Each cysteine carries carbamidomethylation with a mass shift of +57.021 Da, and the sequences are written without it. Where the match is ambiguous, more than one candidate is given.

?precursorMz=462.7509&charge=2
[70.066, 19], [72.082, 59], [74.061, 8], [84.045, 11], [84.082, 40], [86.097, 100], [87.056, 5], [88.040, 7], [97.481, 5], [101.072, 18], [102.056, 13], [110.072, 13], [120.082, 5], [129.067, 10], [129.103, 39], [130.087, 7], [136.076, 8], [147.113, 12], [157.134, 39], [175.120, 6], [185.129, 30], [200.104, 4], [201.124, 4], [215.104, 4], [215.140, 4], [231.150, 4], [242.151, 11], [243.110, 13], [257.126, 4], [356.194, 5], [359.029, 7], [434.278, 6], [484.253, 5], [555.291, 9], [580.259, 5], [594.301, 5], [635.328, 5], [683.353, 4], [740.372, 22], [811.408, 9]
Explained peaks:
- immonium L/I, 86.097
- a2+, 157.134
- b2+, 185.129
- y7+, 740.372
- immonium Q, 101.072
- y2+, 243.110
- immonium H, 110.072
- b3+, 242.151
- immonium Q-NH3, 84.045
- int. AG, 129.067
- y8+, 811.408
- y1-H2O+, 88.040
- y4+, 484.253
- y3+, 356.194
- y5-H2O+, 594.301
- int. QQ, 257.126
- int. AQ, 200.104
- y6+, 683.353
Candidates:
1. LAGAQQIHS, near certain
Chemical formula: C39H65N13O13; Calculated monoisotopic mass: 923.4825 Da; Precursor error: +5.2 ppm; Bonds covered: 6 of 8; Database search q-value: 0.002; Termini: one end was not made by the enzyme; Residues whose order the peaks leave open: A4-Q5, H8-S9

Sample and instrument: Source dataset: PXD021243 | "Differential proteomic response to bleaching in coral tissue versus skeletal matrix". Sample conditions: organism: Montipora capitata; material: skeletal matrix; treatment: non-bleached. Proteins were proteolysed with trypsin. MS instrument: Q Exactive | fragmentation: HCD.